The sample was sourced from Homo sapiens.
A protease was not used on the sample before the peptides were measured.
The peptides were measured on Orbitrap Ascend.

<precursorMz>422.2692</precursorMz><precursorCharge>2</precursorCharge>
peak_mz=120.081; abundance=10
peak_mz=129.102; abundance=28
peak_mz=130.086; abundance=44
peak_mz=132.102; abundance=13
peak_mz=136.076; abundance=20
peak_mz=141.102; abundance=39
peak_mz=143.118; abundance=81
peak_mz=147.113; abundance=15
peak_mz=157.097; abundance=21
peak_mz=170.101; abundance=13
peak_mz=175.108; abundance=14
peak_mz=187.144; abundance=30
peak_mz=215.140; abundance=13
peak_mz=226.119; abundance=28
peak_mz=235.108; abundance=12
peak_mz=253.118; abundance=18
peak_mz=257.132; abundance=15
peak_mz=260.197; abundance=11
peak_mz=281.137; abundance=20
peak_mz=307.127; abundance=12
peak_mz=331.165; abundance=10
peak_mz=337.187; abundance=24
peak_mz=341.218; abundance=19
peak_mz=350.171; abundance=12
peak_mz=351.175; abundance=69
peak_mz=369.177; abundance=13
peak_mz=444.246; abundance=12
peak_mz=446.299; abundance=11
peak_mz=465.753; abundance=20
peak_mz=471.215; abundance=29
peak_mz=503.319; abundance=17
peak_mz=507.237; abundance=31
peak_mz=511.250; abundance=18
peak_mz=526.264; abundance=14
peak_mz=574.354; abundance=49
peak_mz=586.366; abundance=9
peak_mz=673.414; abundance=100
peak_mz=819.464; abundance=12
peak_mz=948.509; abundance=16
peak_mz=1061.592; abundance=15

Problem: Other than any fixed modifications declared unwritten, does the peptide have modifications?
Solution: No, there is none to report.

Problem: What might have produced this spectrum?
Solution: AVVAATALK (99%)

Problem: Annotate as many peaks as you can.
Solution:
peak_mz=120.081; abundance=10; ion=?
peak_mz=129.102; abundance=28; ion=y1-H2O
peak_mz=130.086; abundance=44; ion=y1-NH3
peak_mz=132.102; abundance=13; ion=?
peak_mz=136.076; abundance=20; ion=?
peak_mz=141.102; abundance=39; ion=?
peak_mz=143.118; abundance=81; ion=a2
peak_mz=147.113; abundance=15; ion=y1
peak_mz=157.097; abundance=21; ion=?
peak_mz=170.101; abundance=13; ion=?
peak_mz=175.108; abundance=14; ion=?
peak_mz=187.144; abundance=30; ion=?
peak_mz=215.140; abundance=13; ion=?
peak_mz=226.119; abundance=28; ion=?
peak_mz=235.108; abundance=12; ion=?
peak_mz=253.118; abundance=18; ion=?
peak_mz=257.132; abundance=15; ion=?
peak_mz=260.197; abundance=11; ion=y2
peak_mz=281.137; abundance=20; ion=?
peak_mz=307.127; abundance=12; ion=?
peak_mz=331.165; abundance=10; ion=?
peak_mz=337.187; abundance=24; ion=?
peak_mz=341.218; abundance=19; ion=b4
peak_mz=350.171; abundance=12; ion=?
peak_mz=351.175; abundance=69; ion=?
peak_mz=369.177; abundance=13; ion=?
peak_mz=444.246; abundance=12; ion=?
peak_mz=446.299; abundance=11; ion=?
peak_mz=465.753; abundance=20; ion=?
peak_mz=471.215; abundance=29; ion=?
peak_mz=503.319; abundance=17; ion=y5
peak_mz=507.237; abundance=31; ion=?
peak_mz=511.250; abundance=18; ion=?
peak_mz=526.264; abundance=14; ion=?
peak_mz=574.354; abundance=49; ion=y6
peak_mz=586.366; abundance=9; ion=?
peak_mz=673.414; abundance=100; ion=?
peak_mz=819.464; abundance=12; ion=?
peak_mz=948.509; abundance=16; ion=?
peak_mz=1061.592; abundance=15; ion=?

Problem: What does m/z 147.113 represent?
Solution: m/z 147.113 = y1; the last residue (K), charge 1+.